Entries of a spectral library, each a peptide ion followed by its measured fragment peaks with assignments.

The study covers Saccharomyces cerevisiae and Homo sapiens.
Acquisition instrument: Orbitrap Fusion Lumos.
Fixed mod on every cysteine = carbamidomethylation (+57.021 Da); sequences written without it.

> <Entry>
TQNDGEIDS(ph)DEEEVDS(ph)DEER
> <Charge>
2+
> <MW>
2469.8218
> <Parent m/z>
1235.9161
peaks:
157.10 Th, 9
174.04 Th, 14
175.12 Th, 15 y1
192.80 Th, 11
211.79 Th, 9
224.87 Th, 11
224.88 Th, 12
225.02 Th, 12
226.08 Th, 25
230.11 Th, 29 b2
232.08 Th, 15
236.93 Th, 11
248.08 Th, 28
250.09 Th, 14
288.04 Th, 13
304.16 Th, 11 y2
306.05 Th, 24
312.05 Th, 100
330.06 Th, 67
334.03 Th, 15
335.66 Th, 12
344.16 Th, 14 b3
433.20 Th, 21 y3
459.18 Th, 11 b4
617.25 Th, 17 y5-H3PO4
627.24 Th, 19 b6-H2O
646.25 Th, 12
715.23 Th, 18 y5
721.49 Th, 11
721.58 Th, 11
732.28 Th, 57 y6-H3PO4
787.98 Th, 12
830.25 Th, 15 y6
831.35 Th, 25 y7-H3PO4
922.33 Th, 12
929.32 Th, 15 y7
960.39 Th, 30 y8-H3PO4
1058.37 Th, 15 y8
1089.43 Th, 15 y9-H3PO4
1218.48 Th, 13 y10-H3PO4
1500.51 Th, 17 y12-H3PO4
1517.55 Th, 28
1598.50 Th, 17
1615.53 Th, 23 y13-H3PO4
1630.64 Th, 15
1728.61 Th, 21 y14-H3PO4
1747.75 Th, 15
Estimated confidence: 0.99

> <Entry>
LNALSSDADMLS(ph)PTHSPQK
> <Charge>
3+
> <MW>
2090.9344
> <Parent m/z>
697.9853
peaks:
157.13 Th, 8 internal AL-CO
158.09 Th, 12 internal NA-CO
175.12 Th, 12
183.11 Th, 25
185.13 Th, 7 internal AL
186.09 Th, 9 internal NA
187.07 Th, 9 internal DA
200.14 Th, 15 a2
211.11 Th, 17 b2-NH3
228.13 Th, 90 b2
239.09 Th, 20
245.08 Th, 9
254.15 Th, 13
257.65 Th, 9
288.20 Th, 16
290.10 Th, 11 internal SSD
295.10 Th, 16
299.06 Th, 7
299.17 Th, 80 b3
302.10 Th, 14 internal DAD
330.06 Th, 9
367.23 Th, 43
369.12 Th, 13
372.22 Th, 29 y3
384.26 Th, 7
386.20 Th, 7 internal NALS
459.25 Th, 23 y4
476.16 Th, 9
514.30 Th, 81
554.78 Th, 7
596.32 Th, 7 y5
603.28 Th, 9 y10^2
642.35 Th, 19
647.32 Th, 10 y12-H3PO4^2
649.34 Th, 8
696.31 Th, 9 y12^2
704.83 Th, 13 y13-H3PO4^2
717.34 Th, 10
748.35 Th, 21 y14-H3PO4^2
773.35 Th, 10
782.85 Th, 12
783.35 Th, 24
791.86 Th, 100 y15-H3PO4^2
794.41 Th, 33 y7
797.34 Th, 13 y14^2
832.35 Th, 14 y15-NH3^2
839.40 Th, 10
840.85 Th, 48 y15^2
848.40 Th, 30 y16-H3PO4^2
863.43 Th, 13 y8-H3PO4
875.41 Th, 8
883.92 Th, 34 y17-H3PO4^2
897.89 Th, 17
904.39 Th, 18
932.91 Th, 19 y17^2
940.94 Th, 11 y18-H3PO4^2
961.41 Th, 19 y8
976.52 Th, 30 y9-H3PO4
1075.50 Th, 7
1107.56 Th, 16 y10-H3PO4
1205.53 Th, 8 y10
1222.59 Th, 15 y11-H3PO4
1239.39 Th, 10
1321.57 Th, 7
Estimated confidence: 0.98

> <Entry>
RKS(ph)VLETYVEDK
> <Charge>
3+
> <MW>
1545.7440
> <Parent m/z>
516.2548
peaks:
130.09 Th, 11 y1-NH3
136.06 Th, 39
136.08 Th, 17 imm. Y
136.76 Th, 8
146.03 Th, 6
147.11 Th, 22 y1
150.17 Th, 5
152.06 Th, 8
156.28 Th, 8
160.43 Th, 7
167.63 Th, 7
178.27 Th, 23
195.08 Th, 7
210.29 Th, 9
210.32 Th, 7
227.15 Th, 11 b4-H3PO4^2
237.12 Th, 18 internal TY-CO
262.14 Th, 48 y2
265.12 Th, 12 internal TY
269.69 Th, 47
278.70 Th, 10
283.69 Th, 20 b5-H3PO4^2
285.20 Th, 16 b2
318.68 Th, 60
334.22 Th, 21
339.21 Th, 10
343.78 Th, 9
373.17 Th, 26 y3-H2O
383.20 Th, 14
391.18 Th, 36 y3
394.98 Th, 8
397.20 Th, 10 b6^2
418.08 Th, 16
432.54 Th, 9
436.09 Th, 12
453.29 Th, 48 b4-H3PO4
466.67 Th, 14
466.77 Th, 9
467.80 Th, 12
477.59 Th, 22
483.59 Th, 11 precursor-H3PO4^3
483.94 Th, 11
484.28 Th, 13
490.25 Th, 47 y4
510.25 Th, 23 precursor-H2O^3
513.42 Th, 9
553.36 Th, 13
564.33 Th, 21
582.34 Th, 12
653.31 Th, 49 y5
664.36 Th, 14 b5
667.42 Th, 12
695.42 Th, 22 b6-H3PO4
754.36 Th, 100 y6
793.40 Th, 13 b6
803.37 Th, 10
865.39 Th, 29 y7-H2O
883.40 Th, 65 y7
1132.43 Th, 8
Estimated confidence: 0.99